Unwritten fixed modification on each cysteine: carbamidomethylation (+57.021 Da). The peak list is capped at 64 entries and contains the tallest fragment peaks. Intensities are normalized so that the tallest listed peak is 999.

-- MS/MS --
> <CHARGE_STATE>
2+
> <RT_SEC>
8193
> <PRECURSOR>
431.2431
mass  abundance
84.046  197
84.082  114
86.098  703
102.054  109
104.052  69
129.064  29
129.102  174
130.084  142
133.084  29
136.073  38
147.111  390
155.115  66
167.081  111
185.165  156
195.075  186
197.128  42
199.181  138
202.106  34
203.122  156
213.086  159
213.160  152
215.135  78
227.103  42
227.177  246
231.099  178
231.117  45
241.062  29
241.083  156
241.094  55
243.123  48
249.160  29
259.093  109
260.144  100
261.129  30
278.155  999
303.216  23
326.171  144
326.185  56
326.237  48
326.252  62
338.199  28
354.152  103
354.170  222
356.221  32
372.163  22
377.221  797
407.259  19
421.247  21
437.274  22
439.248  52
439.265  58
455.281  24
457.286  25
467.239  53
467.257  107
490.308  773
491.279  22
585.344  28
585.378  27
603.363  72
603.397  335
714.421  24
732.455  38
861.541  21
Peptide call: EEILVMK (near certain, 99%)
Mods: none
Theoretical neutral mass: 860.4677 Da
Backbone bonds with an ion: 6 of 6
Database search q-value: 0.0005
Stretches of unproven order: none
Annotated peaks:
imm. E-H2O 84.046
imm. K-NH3 84.082
imm. L/I 86.098
a1 102.054
imm. M 104.052
y1-H2O 129.102
y1-NH3 130.084
y1 147.111
int. LV-CO 185.165
int. IL-CO 199.181
int. VM-CO 203.122
int. LV 213.160
int. IL 227.177
a2 231.099
int. VM 231.117
b2-H2O 241.083
b2 259.093
y2-H2O 260.144
y2-NH3 261.129
y2 278.155
b3-H2O 354.170
int. EIL 356.221
b3 372.163
y3 377.221
int. EILV 455.281
int. ILVM 457.286
b4-H2O 467.257
y4 490.308
y5 603.397
y6-H2O 714.421
y6 732.455

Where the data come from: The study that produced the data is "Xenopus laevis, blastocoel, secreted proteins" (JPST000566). Sample origin: Xenopus laevis. NanoLC-MS/MS with miniaturized spray columns on Orbitrap Fusion Lumos, TripleTOF 5600 or Q Exactive. Enzyme used for proteolysis: trypsin.